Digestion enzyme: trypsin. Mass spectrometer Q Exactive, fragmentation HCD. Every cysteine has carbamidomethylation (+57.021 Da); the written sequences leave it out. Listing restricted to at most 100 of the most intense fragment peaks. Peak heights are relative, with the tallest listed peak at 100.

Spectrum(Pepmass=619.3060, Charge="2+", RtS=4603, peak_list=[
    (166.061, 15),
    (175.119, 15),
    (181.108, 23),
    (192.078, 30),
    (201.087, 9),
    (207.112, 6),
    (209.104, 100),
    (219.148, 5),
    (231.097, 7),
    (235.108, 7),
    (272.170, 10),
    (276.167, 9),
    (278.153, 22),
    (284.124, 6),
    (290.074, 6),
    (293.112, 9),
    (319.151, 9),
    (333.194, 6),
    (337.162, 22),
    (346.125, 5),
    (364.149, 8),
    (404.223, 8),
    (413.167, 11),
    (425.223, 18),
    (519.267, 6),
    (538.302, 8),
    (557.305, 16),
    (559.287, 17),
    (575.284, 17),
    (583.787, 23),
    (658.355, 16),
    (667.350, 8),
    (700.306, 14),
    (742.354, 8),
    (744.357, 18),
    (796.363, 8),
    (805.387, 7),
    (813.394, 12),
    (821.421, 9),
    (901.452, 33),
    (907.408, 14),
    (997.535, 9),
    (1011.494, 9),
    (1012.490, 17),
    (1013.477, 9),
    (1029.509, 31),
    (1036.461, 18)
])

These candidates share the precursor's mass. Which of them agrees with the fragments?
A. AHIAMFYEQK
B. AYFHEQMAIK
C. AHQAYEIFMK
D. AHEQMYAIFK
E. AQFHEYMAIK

C, sequence AHQAYEIFMK. Matched b and y ions per candidate: 3 for A, 2 for B, 11 for C, 3 for D and 1 for E.

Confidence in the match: very strong
Peak assignments: 209.104 b2, 901.452 y7, 1029.509 y8, 583.787 y9++, 181.108 a2, 278.153 y2, 337.162 b3, 425.223 y3, 1012.490 y8-NH3, 700.306 b6, 813.394 b7, 293.112 internal-YE, 1011.494 y8-H2O, 319.151 b3-H2O, 538.302 y4, 796.363 b7-NH3, 667.350 y5, 364.149 internal-AYE, 235.108 internal-AY, 207.112 internal-AY-CO